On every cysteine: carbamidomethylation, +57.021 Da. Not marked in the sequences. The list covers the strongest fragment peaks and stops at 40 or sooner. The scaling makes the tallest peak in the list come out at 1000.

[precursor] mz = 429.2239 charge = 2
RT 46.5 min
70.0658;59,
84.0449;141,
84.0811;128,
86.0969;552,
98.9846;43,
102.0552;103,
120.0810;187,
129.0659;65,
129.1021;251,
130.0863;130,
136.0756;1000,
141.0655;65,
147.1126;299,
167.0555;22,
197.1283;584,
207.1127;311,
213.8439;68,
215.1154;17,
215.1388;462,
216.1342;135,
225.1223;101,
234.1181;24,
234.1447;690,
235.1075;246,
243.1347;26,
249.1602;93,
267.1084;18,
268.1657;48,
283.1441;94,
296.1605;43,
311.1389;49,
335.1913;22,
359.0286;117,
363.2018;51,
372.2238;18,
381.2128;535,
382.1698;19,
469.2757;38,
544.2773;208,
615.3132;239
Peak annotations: 84.0449 imm E-H2O, 84.0811 imm K-NH3, 86.0969 imm L/I, 102.0552 a1, 120.0810 imm F, 129.1021 y1-H2O, 130.0863 y1-NH3, 136.0756 imm Y, 147.1126 y1, 207.1127 int AY-CO, 215.1388 a2, 216.1342 y2-H2O, 225.1223 b2-H2O, 234.1447 y2, 235.1075 int AY, 243.1347 b2, 283.1441 int YF-CO, 296.1605 b3-H2O, 311.1389 int YF, 363.2018 y3-H2O, 381.2128 y3, 544.2773 y4, 615.3132 y5
Hits: {"ELAYFSK": 0.98}
Formula: C41H60N8O12; Protein match: Phosphoglycerate kinase (DPMN_103136, A0A9D4H9A4); Protein positions: 191-197; Taxon: Dreissena polymorpha

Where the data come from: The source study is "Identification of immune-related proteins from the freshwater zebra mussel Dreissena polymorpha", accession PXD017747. The origin of the sample is Dreissena polymorpha. Digestion was done with trypsin. Instrument | Q Exactive HF.